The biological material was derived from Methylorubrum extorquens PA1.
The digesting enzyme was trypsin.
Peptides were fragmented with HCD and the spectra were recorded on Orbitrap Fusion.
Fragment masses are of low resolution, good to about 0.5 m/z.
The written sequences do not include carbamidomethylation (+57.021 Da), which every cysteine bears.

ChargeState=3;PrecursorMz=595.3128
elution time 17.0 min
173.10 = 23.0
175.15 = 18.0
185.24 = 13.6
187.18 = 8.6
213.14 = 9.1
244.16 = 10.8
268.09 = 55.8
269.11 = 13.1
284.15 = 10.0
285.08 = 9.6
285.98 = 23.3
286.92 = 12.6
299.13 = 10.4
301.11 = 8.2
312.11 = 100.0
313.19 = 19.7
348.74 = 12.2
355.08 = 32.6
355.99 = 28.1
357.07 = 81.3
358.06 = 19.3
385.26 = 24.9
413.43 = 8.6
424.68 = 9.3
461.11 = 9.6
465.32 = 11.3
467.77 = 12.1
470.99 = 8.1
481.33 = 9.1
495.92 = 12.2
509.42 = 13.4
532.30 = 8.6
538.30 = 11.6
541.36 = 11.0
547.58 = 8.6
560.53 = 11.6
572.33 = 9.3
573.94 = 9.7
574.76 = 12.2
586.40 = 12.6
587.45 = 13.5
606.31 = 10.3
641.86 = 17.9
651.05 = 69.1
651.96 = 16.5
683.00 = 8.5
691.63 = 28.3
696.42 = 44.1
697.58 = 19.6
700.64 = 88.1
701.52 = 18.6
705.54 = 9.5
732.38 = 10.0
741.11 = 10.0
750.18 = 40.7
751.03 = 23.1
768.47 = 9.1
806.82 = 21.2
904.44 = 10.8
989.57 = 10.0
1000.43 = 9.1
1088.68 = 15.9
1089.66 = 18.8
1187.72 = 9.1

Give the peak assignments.
| m/z | ion |
|---|---|
| 175.15 | y1 +R |
| 312.11 | y2 +H |
| 696.42 | y6 |
| 348.74 | y6++ |
| 904.44 | y8 +HA |
| 651.05 | y12++ |
| 700.64 | y13++ +V |
| 750.18 | y14++ +V |
| 806.82 | y15++ +L |
| 538.30 | y15+++ |
| 173.10 | b2 +AT |
| 385.26 | b4 +LV |
| 541.36 | b6 +VG |
| 509.42 | b10++ |
| 1088.68 | b11 +A |
| 481.33 | y4-NH3 |
| 268.09 | b3-H2O |
| 697.58 | y6 iso1 |

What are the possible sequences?
#1 ATLVVGTHTHAPTADHR: secure, 99%

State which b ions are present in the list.
b2, b4, b6, b10 and b11.